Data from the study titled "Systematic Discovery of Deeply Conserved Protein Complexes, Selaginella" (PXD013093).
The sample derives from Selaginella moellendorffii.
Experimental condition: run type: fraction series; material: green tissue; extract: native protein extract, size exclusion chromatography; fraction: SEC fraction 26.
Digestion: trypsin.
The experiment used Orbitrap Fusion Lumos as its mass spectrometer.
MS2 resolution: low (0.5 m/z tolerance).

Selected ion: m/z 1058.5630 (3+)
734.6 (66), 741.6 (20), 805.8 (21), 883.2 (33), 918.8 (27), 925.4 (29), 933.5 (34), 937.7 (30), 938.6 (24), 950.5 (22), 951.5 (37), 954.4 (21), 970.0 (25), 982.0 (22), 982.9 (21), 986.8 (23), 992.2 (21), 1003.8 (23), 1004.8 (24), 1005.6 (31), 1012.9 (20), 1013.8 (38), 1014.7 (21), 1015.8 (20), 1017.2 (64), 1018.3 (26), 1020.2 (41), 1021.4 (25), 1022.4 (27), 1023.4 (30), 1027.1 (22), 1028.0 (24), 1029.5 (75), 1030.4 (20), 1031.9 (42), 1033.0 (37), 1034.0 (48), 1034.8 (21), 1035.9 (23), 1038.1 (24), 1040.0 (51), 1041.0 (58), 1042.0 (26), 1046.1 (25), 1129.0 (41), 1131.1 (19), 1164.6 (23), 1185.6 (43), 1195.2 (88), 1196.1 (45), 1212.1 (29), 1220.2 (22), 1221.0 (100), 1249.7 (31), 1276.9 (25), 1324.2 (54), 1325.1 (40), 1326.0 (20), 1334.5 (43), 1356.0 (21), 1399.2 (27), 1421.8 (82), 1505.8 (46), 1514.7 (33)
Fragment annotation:
- y(8), 734.6
- y(21)^2, 1034.0
- b(20)^2, 1022.4
- b(22)^2 +VI, 1129.0
- b(23)^2 +I, 1185.6
- b(24)^2 +A, 1221.0
- b(31)^2, 1514.7
Hits:
1. AISSLEGVVDHGLFLDM[Oxidation]ATAVIIAGTSGVSVK	strong, 90%
Modifications: oxidation on M17
Error: -0.6 ppm
Bonds covered: 6 of 31
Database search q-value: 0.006
Neutral mass: 3172.667 Da